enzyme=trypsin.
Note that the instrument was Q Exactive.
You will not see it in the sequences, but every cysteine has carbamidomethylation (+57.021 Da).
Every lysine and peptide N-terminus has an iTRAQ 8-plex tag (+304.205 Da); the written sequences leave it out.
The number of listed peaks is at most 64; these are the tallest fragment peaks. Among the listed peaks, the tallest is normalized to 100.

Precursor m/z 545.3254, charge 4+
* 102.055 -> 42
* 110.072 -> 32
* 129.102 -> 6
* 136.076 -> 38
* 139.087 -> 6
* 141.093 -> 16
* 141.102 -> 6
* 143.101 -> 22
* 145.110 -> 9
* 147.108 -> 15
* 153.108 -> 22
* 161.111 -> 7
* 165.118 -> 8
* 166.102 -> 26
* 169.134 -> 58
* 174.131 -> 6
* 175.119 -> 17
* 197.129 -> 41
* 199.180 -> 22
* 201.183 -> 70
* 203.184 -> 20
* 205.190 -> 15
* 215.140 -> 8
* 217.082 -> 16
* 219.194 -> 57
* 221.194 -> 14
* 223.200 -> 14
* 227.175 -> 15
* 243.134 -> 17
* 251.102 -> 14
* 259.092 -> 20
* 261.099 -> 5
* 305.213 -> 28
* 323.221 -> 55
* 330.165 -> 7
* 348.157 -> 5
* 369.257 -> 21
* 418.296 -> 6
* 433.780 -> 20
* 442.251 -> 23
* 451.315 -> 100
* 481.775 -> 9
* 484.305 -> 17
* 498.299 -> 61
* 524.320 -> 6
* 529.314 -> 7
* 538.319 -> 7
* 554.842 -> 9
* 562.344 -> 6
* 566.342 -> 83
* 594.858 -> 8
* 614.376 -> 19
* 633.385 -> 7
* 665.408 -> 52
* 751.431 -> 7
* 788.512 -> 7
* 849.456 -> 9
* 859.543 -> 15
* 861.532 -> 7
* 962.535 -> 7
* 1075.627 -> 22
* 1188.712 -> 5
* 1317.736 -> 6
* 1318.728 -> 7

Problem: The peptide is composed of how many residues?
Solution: It has 15 residues.

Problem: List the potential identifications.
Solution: IISGLASELEPVVDK
Estimated confidence: confident

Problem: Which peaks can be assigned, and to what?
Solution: 451.315 (y1+), 566.342 (y2+), 665.408 (y3+), 102.055 (imm E), 305.213 (tag ion), 1075.627 (b8+), 859.543 (b6+), 330.165 (internal SEL), 1318.728 (b10+ 13C), 861.532 (y5+), 788.512 (b5+), 418.296 (b1+), 1317.736 (b10+), 1188.712 (b9+)

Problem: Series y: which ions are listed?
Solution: y1, y2, y3 and y5.

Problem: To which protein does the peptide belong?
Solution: 14kDa apolipoprotein (Q6SXN7), residues 85 to 99.

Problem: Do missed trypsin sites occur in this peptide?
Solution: No site was missed.